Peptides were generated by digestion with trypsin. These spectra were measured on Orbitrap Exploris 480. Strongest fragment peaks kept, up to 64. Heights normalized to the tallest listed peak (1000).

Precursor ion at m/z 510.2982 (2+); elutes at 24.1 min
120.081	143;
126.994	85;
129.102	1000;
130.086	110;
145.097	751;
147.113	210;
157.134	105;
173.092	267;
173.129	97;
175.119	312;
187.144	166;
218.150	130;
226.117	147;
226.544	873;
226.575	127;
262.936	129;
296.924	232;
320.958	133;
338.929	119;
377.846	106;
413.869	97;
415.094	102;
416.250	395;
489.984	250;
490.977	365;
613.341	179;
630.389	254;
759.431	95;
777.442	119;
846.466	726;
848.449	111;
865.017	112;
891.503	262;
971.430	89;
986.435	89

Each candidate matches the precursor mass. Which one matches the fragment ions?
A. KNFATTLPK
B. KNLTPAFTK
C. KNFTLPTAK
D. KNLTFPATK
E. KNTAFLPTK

Answer: C (KNFTLPTAK).

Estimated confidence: confident, 99%
Explained peaks: 147.113 y1; 218.150 y2; 416.250 y4; 630.389 y6; 777.442 y7; 891.503 y8; 129.102 y1-H2O; 130.086 y1-NH3; 759.431 y7-H2O; 226.117 b2-NH3; 120.081 imm F